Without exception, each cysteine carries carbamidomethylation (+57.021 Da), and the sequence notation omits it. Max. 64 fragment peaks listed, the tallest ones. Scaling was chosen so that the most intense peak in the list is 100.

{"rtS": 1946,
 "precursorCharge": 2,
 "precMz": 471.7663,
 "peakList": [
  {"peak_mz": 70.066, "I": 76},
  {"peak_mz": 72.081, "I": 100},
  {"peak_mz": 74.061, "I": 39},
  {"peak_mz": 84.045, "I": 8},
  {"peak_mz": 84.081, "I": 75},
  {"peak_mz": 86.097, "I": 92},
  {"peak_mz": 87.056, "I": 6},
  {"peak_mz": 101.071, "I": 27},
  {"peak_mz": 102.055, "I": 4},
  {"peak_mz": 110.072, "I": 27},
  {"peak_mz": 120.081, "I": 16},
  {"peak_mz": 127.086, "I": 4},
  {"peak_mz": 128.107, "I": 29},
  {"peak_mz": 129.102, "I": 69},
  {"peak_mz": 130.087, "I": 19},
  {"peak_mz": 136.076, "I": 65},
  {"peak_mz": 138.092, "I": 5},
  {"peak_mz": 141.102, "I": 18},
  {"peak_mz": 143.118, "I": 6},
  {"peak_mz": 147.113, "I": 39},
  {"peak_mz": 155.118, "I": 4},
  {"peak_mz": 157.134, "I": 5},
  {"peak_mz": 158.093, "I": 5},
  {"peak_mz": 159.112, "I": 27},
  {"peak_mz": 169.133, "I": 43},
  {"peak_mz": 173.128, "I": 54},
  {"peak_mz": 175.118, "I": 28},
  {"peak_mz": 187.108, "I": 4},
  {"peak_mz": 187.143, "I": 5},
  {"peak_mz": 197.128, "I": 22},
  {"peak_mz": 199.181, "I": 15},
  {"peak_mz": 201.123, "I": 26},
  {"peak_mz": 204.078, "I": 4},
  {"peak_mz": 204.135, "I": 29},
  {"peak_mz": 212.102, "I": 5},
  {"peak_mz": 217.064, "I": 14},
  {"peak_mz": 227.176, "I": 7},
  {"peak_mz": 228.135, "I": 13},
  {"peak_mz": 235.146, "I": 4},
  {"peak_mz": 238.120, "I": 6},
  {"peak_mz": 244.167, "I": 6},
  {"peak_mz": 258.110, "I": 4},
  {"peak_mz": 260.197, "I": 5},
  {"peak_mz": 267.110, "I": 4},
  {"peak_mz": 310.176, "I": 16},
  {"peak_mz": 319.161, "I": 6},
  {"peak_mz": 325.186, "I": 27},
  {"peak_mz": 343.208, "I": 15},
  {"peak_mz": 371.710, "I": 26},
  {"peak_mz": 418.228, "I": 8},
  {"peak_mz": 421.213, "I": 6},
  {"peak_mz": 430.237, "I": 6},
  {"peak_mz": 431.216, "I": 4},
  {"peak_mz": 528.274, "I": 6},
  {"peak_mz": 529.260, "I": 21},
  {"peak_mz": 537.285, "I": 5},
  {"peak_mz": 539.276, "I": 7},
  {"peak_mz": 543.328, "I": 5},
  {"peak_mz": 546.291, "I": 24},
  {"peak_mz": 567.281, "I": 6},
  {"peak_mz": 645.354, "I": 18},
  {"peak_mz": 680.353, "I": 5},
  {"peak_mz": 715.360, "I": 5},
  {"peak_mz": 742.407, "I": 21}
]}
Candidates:
* VTPVQVN[Deamidated]GK, probability 99%
Chemical formula: C41H71N11O14; Calculated monoisotopic mass: 941.5182 Da; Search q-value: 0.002; Precursor neutral mass: 941.518 Da; Stretches of unproven order: V1-T2
What each peak is: 147.113 -> y1; 204.135 -> y2; 319.161 -> y3; 418.228 -> y4; 546.291 -> y5; 645.354 -> y6; 742.407 -> y7; 371.710 -> y7++; 201.123 -> b2; 129.102 -> y1-H2O; 130.087 -> y1-NH3; 187.108 -> y2-NH3; 529.260 -> y5-NH3; 173.128 -> a2; 325.186 -> internal PVQ; 539.276 -> internal PVQVN[Deamidated]; 70.066 -> P immonium; 72.081 -> V immonium; 74.061 -> T immonium; 84.045 -> Q-NH3 immonium; 84.081 -> K-NH3 immonium; 101.071 -> Q immonium

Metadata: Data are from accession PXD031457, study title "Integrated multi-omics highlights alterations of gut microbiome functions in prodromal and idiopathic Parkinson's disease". Sample conditions: organism: human gut metagenome; material: feces. Proteins were proteolysed with trypsin. Mass spectrometer: Q Exactive HF.